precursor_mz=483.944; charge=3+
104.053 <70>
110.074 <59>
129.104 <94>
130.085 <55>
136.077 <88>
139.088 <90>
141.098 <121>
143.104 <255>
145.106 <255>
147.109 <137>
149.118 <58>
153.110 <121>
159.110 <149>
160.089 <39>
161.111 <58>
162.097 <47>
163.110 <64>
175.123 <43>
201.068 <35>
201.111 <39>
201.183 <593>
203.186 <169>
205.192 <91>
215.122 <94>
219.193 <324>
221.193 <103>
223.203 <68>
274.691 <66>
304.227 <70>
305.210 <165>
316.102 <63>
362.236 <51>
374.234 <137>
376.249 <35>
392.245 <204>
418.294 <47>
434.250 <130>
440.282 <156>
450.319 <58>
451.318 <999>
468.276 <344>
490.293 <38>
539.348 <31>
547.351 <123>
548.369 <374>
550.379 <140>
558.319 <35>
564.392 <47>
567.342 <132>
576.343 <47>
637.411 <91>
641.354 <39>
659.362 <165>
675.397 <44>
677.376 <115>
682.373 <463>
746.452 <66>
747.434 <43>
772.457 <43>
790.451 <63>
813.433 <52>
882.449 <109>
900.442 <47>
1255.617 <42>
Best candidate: [iTRAQ8plex]-YVDMSVK[iTRAQ8plex]
Posterior probability: 0.99
Formula: C51[13C]14H108N14[15N]2O18S; Matched intensity: 33%; Cleavages seen: 6 of 6; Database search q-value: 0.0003; Taxon: Homo sapiens; Precursor neutral mass: 1448.810 Da; Stretches of unproven order: none
Matched peaks: 451.318 is y1, 550.379 is y2, 637.411 is y3, 468.276 is b1, 567.342 is b2, 682.373 is b3, 900.442 is b5, 440.282 is a1, 539.348 is a2, 104.053 is immonium M, 136.077 is immonium Y, 305.210 is tag ion

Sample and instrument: Derived from Homo sapiens. Sample details: strain: Calu-3; material: cells. Protease for the digest: trypsin. The peptides were measured on TripleTOF 5600.